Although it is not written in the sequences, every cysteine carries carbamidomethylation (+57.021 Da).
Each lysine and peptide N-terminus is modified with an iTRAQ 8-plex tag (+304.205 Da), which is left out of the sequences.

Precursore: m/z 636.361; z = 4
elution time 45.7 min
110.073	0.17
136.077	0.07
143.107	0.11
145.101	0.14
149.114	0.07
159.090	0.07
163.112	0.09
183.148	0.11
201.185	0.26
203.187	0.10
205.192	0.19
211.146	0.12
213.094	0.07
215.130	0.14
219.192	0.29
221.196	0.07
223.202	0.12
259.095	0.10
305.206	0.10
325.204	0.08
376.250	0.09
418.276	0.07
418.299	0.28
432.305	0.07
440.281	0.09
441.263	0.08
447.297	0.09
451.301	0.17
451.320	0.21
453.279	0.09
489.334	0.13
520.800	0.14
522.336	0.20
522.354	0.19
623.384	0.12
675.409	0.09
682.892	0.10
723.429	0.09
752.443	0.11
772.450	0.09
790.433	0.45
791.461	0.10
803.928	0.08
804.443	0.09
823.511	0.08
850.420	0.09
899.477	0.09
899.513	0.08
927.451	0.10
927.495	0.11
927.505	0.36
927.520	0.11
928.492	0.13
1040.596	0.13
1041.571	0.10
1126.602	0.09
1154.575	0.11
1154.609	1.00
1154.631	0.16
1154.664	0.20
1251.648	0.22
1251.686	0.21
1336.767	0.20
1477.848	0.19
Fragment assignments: imm(H) at 110.073; b1 at 418.299; y1 at 451.320; b2 at 489.334; y2 at 522.354; b4 at 675.409; y4 at 752.443; b5 at 790.433; b12 2+ at 803.928; b6 at 927.495; b6 M+1 at 928.492; b8 at 1154.609; b9 at 1251.648; b11 at 1477.848
Proposed peptide: LAEGDHINPLLEIAETAK - 99%
Mods: only the fixed ones | Formula: C99[13C]14H188N28[15N]2O35 | Calculated mass: 2541.4264 Da | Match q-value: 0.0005 | Protein match: A-kinase anchoring protein 7 (AKAP7, A0ABI7X106) | Residues: 271-288 | Taxon: Felis catus | Observed mass: 2541.415 Da | Residues whose order the peaks leave open: E3-G4, I7-N8, I13-A14, E15-T16

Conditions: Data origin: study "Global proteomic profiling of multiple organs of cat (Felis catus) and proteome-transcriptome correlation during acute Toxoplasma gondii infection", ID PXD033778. Organism of origin: Felis catus. Cats were orally infected with Toxoplasma gondii PRU cysts or given PBS, and six organs were harvested on day 7 post-infection. iTRAQ 8-plex proteomics compared infected and control cats in each organ. Experimental condition: time: 7 days post-infection. The digest was prepared with trypsin. Spectra from TripleTOF 5600.